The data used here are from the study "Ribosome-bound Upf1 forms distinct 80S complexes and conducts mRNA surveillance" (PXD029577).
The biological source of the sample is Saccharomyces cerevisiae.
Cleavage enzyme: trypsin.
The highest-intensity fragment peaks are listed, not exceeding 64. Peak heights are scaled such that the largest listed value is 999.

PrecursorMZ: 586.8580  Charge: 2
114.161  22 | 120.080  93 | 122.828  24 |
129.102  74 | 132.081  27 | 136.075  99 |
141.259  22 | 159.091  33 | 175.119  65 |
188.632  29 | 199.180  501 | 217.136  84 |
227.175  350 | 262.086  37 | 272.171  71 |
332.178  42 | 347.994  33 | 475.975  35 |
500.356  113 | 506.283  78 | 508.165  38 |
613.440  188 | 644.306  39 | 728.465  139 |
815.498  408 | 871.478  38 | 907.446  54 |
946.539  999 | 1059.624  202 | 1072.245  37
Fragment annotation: {"y1": 175.119, "y4": 500.356, "y5": 613.440, "y6": 728.465, "y7": 815.498, "y8": 946.539, "y9": 1059.624, "b2": 227.175, "a2": 199.180}
Match: ILMSDIVILR, very high, 99%
Mass error: +1.3 ppm | Explained intensity: 75% | Bonds covered: 7 of 9 | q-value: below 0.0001 | Taxon: Saccharomyces cerevisiae | Observed mass: 1171.701 Da